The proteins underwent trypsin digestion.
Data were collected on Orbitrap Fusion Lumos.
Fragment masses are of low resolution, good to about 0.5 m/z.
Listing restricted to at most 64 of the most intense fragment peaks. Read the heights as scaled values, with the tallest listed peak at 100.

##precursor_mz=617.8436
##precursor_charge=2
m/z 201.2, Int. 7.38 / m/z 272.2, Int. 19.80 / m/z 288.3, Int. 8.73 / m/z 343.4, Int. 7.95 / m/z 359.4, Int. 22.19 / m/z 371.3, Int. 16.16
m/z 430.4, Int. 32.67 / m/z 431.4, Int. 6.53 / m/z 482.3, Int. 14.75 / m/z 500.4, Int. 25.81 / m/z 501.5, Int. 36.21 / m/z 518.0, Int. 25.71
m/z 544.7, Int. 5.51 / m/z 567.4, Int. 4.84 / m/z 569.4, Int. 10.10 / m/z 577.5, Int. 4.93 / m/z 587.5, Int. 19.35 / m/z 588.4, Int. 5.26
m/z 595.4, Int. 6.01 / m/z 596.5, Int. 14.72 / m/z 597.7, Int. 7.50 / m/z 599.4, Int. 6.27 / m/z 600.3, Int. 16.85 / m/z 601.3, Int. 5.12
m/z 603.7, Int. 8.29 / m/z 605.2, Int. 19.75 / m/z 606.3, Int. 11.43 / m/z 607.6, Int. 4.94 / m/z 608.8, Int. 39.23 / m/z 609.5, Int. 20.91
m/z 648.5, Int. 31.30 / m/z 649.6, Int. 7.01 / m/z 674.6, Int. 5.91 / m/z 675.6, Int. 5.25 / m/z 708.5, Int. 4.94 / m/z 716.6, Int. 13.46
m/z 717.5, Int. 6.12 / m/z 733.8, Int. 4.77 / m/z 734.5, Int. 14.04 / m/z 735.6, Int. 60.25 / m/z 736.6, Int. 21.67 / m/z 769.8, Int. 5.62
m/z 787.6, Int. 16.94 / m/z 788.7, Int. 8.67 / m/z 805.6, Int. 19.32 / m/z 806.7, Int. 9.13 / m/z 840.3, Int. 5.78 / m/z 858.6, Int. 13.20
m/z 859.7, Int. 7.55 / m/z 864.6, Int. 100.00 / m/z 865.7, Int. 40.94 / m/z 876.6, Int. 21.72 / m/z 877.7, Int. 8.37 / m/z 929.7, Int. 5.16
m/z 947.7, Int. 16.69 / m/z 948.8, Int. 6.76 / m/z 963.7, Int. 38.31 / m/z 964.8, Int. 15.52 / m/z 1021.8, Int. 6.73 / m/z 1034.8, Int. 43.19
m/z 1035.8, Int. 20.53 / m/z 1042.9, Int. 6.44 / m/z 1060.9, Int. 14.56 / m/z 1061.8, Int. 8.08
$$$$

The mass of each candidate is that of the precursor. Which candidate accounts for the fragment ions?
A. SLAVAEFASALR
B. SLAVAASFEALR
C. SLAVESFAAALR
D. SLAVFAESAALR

Answer: C
Matched b and y ion counts: 13 for A, 14 for B, 21 for C and 16 for D.

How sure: almost certain, 99%
Peak assignments: 201.2 = b2, 272.2 = b3, 288.3 = y2, 343.4 = a4, 359.4 = y3, 371.3 = b4, 430.4 = y4, 431.4 = y4 iso1, 482.3 = b5-H2O or y9++, 500.4 = b5, 501.5 = y5, 518.0 = y10++, 569.4 = b6-H2O, 587.5 = b6, 588.4 = b6 iso1, 608.8 = p-H2O++, 648.5 = y6, 649.6 = y6 iso1, 716.6 = b7-H2O, 734.5 = b7, 735.6 = y7, 736.6 = y7 iso1, 787.6 = b8-H2O, 788.7 = b8-H2O iso1, 805.6 = b8, 806.7 = b8 iso1, 858.6 = b9-H2O, 859.7 = b9-H2O iso1, 864.6 = y8, 865.7 = y8 iso1, 876.6 = b9, 877.7 = b9 iso1, 929.7 = b10-H2O, 947.7 = b10, 948.8 = b10 iso1, 963.7 = y9, 964.8 = y9 iso1, 1034.8 = y10, 1035.8 = y10 iso1